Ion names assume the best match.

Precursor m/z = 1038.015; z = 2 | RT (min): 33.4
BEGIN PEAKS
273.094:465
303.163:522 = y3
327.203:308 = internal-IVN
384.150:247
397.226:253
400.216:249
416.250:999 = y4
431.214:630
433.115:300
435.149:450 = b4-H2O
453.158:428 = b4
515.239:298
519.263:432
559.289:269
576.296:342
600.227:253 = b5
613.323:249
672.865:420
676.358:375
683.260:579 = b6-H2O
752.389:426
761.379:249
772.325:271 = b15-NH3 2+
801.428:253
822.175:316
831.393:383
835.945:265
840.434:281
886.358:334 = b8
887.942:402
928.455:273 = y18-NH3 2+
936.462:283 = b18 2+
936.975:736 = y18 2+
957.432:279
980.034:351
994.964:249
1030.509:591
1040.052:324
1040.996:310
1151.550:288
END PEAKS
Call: DSSYFTGQVLHPNGGVIVNA
Confidence: 90%
Monoisotopic mass: 2074.0120 Da
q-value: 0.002
Protein: NADPH-dependent aldehyde reductase 1, chloroplastic-like (LOC101505375, A0A1S2YP40)
Residues: 274-293
Order not fixed by the main ion series: D1-S2, S3-Y4, T6-Q8, V9-V16, N19-A20

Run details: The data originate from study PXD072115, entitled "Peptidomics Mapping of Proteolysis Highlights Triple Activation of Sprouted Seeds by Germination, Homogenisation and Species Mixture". Instrument: timsTOF Pro.